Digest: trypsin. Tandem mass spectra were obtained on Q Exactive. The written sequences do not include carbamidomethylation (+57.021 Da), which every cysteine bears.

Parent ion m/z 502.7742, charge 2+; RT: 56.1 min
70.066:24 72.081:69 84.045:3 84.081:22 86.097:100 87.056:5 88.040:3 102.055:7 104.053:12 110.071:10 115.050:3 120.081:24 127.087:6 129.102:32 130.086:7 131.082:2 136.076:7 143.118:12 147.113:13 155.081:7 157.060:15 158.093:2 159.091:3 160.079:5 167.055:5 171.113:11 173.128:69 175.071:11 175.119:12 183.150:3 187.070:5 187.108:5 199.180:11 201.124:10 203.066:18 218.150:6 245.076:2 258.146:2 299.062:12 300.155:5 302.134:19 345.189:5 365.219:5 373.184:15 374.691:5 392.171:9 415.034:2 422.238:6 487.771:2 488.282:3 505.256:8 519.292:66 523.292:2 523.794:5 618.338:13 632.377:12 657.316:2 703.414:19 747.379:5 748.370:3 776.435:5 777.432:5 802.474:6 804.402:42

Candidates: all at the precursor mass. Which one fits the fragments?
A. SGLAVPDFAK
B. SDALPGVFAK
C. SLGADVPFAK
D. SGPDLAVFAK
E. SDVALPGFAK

Best fit: E
Matched ions (b and y): 4 for A, 5 for B, 5 for C, 3 for D and 9 for E.

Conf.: 99%
Assignments: P immonium 70.07, V immonium 72.08, K-NH3 immonium 84.08, L/I immonium 86.10, D immonium 88.04, F immonium 120.08, internal PG-CO 127.09, y1-H2O+ 129.10, y1-NH3+ 130.09, internal VA-CO 143.12, y1+ 147.11, internal PG 155.08, internal VA 171.11, a2+ 175.07, y2-NH3+ 201.12, b2+ 203.07, y2+ 218.15, b3+ 302.13, y3+ 365.22, internal PGFA 373.18, y4+ 422.24, y5+ 519.29, y6+ 632.38, y7+ 703.41
Further peaks fit a co-eluting peptide: SIGELLGCR/2 at m/z 502.76, with y1+ 175.12, b3+ 258.15, y3+ 392.17, y4+ 505.26, y5+ 618.34, y6+ 747.38, y7+ 804.40